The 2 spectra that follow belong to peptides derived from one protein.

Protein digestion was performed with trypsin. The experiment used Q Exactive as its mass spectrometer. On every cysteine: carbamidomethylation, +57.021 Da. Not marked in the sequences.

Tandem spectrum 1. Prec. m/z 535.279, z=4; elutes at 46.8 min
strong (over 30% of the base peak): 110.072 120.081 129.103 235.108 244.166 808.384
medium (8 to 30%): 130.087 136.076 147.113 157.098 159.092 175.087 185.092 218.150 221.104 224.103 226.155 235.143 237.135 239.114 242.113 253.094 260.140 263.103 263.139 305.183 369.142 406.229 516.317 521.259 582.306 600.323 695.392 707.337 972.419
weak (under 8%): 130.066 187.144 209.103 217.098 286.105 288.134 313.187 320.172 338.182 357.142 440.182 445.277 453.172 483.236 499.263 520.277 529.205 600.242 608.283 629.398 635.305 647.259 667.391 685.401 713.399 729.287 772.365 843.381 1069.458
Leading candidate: VYVHTIIPSGVEAHDFEPK, 0.99
Fragment assignments: 110.072 H immonium, 120.081 F immonium, 129.103 y1-H2O, 130.087 y1-NH3, 136.076 Y immonium, 147.113 y1, 224.103 internal PSG-H2O, 226.155 y2-H2O, 235.143 a2, 242.113 internal PSG, 244.166 y2, 263.139 b2, 320.172 internal VHT-H2O, 338.182 internal VHT, 453.172 internal EAHD, 499.263 b4, 520.277 y4, 529.205 internal HDFE, 582.306 b5-H2O, 608.283 y11++, 635.305 y5, 685.401 a6, 695.392 b6-H2O, 713.399 b6, 772.365 y6
Further peaks fit a co-eluting peptide: DFTWDTSAK (2+), giving 218.150 y2, 263.103 b2, 305.183 y3, 406.229 y4, 521.259 y5, 707.337 y6, 808.384 y7

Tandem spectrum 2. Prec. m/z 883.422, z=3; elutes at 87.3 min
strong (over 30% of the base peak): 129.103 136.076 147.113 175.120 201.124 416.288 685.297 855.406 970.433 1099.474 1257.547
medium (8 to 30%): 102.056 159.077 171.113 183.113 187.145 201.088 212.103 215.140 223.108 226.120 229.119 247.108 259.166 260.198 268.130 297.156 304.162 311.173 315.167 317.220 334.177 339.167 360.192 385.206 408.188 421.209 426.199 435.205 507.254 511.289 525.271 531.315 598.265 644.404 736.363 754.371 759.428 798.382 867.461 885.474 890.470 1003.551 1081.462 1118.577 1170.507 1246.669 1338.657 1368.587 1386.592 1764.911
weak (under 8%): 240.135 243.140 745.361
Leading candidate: EVGASVQTIYTIESAEDGLSYMER, 0.99
Fragment assignments: 102.056 a1, 136.076 Y immonium, 159.077 internal AS, 171.113 internal GL, 175.120 y1, 187.145 internal TI-CO, 201.088 internal AE, 201.124 a2, 215.140 internal TI, 229.119 b2, 268.130 b3-H2O, 297.156 internal SVQ-H2O, 304.162 y2, 315.167 internal SVQ, 339.167 b4-H2O, 421.209 internal GLSY, 426.199 b5-H2O, 435.205 y3, 525.271 b6-H2O, 598.265 y4, 685.297 y5, 754.371 b8-H2O, 798.382 y6, 855.406 y7, 867.461 b9-H2O, 885.474 b9, 970.433 y8, 1081.462 y9-H2O, 1099.474 y9, 1170.507 y10, 1257.547 y11, 1368.587 y12-H2O, 1386.592 y12

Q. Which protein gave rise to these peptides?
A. ABC transporter substrate-binding protein (HMPREF9195_00398, A0AA87TH68, Treponema medium).

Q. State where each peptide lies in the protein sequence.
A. VYVHTIIPSGVEAHDFEPK (56-74), EVGASVQTIYTIESAEDGLSYMER (289-312).

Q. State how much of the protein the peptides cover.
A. Coverage by residue: 43 of 326 (13%).